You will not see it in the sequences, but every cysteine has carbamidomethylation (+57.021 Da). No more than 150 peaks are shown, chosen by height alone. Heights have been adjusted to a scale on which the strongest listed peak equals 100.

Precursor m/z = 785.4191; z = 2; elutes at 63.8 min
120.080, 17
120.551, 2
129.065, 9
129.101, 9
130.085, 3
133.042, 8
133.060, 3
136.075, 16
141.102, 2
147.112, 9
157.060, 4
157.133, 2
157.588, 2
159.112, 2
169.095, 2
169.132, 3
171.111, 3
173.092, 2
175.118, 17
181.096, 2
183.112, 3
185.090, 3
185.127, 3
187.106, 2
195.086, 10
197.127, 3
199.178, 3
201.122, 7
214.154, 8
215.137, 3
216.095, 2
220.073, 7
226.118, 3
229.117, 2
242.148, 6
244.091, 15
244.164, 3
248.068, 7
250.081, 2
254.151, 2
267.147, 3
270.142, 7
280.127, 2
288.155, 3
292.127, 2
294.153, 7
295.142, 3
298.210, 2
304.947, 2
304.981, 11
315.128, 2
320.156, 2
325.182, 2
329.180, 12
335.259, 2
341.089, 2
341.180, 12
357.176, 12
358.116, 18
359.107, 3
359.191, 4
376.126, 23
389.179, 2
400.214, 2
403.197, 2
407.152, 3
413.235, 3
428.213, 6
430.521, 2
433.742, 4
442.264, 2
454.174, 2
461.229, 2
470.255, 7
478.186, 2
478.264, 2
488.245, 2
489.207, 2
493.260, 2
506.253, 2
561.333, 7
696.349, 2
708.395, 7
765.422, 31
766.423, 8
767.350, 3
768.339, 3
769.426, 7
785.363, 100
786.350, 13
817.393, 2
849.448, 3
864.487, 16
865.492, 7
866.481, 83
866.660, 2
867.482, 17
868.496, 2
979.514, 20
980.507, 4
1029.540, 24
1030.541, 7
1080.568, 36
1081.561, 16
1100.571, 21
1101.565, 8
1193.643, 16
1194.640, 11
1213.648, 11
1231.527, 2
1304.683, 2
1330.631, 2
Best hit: GADILAYPPVVAGGNR
How sure: 99%
Alternatives: none in contention
Error: -4.7 ppm
Backbone bonds with an ion: 9 of 15
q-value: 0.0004
Source protein: Xaa-Pro aminopeptidase 3 (Xpnpep3, B7ZMP1)
Location: 294-309
Residues whose order the peaks leave open: G1-A2, P9-A12, G13-N15
Assignments:
175.118  y1
403.197  y4
769.426  y8
866.481  y9
433.742  y9(2+)
1029.540  y10
1100.571  y11
1213.648  y12
129.065  b2
244.091  b3
357.176  b4
470.255  b5
849.448  y9-NH3
979.514  b10-H2O
216.095  a3
329.180  a4
442.264  a5
298.210  internal-ILA
413.235  internal-ADIL
136.075  imm(Y)
867.482  y9 M+1
1030.541  y10 M+1
1101.565  y11 M+1

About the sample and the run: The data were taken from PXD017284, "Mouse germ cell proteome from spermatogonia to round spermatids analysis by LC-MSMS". Organism(s): Mus musculus. Sample details: material: male germ cells; fraction: fraction 3. Proteins were cut into peptides with trypsin. Instrument and fragmentation method: Q Exactive HF, HCD.